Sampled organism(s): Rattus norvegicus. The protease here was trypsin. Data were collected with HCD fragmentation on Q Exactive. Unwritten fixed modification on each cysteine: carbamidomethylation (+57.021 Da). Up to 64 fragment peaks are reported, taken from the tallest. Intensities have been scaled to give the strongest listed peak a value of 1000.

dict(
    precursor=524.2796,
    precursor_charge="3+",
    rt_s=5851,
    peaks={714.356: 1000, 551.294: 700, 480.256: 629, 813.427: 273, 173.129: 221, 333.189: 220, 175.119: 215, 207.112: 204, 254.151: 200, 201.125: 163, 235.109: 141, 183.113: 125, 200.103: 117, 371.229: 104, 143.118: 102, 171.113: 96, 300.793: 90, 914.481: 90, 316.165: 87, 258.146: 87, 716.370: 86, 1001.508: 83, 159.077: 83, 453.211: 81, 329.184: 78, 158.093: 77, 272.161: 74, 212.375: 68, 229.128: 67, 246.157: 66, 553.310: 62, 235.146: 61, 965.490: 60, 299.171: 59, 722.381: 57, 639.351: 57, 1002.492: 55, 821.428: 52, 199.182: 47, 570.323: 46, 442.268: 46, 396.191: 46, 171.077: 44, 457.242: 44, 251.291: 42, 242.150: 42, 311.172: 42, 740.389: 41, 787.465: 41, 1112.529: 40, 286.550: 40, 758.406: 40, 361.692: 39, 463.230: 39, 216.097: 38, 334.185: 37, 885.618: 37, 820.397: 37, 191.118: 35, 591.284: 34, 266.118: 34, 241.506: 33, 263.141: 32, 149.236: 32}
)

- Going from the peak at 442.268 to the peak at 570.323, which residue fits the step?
  Between the peaks lies a gap of 128.055, matching glutamine (Q), for which the residue mass is 128.059.

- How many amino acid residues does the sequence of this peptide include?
  Its length is 15 residues.

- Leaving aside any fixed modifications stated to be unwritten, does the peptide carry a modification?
  No modifications to list.

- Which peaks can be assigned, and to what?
  143.118 is int. AV-CO | 158.093 is y1-NH3 | 159.077 is int. SA | 171.113 is int. AV | 173.129 is a2 | 175.119 is y1 | 183.113 is b2-H2O | 200.103 is int. AQ | 201.125 is b2 | 207.112 is int. YA-CO | 216.097 is int. QS | 229.128 is y2-NH3 | 235.109 is int. YA | 235.146 is int. VY-CO | 242.150 is int. AVA | 246.157 is y2 | 254.151 is b3-H2O | 258.146 is int. SAV | 263.141 is int. VY | 272.161 is b3 | 299.171 is int. VAQ | 316.165 is y3-NH3 | 329.184 is int. SAVA | 333.189 is y3 | 371.229 is b4 | 442.268 is b5 | 463.230 is y4-NH3 | 480.256 is y4 | 551.294 is y5 | 570.323 is b6 | 639.351 is b7-H2O | 714.356 is y6 | 740.389 is b8-H2O | 758.406 is b8 | 813.427 is y7 | 914.481 is y8 | 1001.508 is y9 | 1112.529 is y10-NH3

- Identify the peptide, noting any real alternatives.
  LSAVAQSTVYAFSAR (99%)

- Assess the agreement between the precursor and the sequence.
  From the calculated m/z, 524.2790, an error of +1.2 ppm follows.

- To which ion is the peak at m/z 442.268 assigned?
  It is b5 at m/z 442.268: the first 5 residues (LSAVA), charge 1+.

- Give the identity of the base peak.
  The ion observed at m/z 714.356 is y6. It represents the last 6 residues (YAFSAR), charge 1+.